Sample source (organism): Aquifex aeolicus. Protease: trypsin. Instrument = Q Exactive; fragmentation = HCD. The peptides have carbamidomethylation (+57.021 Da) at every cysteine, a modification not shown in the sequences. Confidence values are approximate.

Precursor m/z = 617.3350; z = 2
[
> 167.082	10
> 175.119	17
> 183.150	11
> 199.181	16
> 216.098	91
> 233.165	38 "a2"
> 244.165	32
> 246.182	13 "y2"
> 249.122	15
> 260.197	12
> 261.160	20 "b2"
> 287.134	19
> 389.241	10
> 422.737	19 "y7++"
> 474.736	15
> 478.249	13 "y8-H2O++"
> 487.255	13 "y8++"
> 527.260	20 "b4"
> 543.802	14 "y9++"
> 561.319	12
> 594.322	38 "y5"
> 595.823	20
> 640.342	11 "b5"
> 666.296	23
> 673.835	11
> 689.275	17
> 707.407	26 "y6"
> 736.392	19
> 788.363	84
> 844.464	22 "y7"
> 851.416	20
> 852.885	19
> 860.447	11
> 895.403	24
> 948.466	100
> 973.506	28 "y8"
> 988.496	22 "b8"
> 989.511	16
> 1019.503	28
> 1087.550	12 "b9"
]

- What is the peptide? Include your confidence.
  {"FLEHLGYQVK": "99%"}

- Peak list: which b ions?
  b2, b4, b5, b8 and b9.

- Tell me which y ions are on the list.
  y2, y5, y6, y7, y8 and y9.

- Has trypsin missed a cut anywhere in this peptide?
  No missed cleavages.

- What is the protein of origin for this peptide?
  Cysteine--tRNA ligase (cysS, O67163), residues 54 to 63.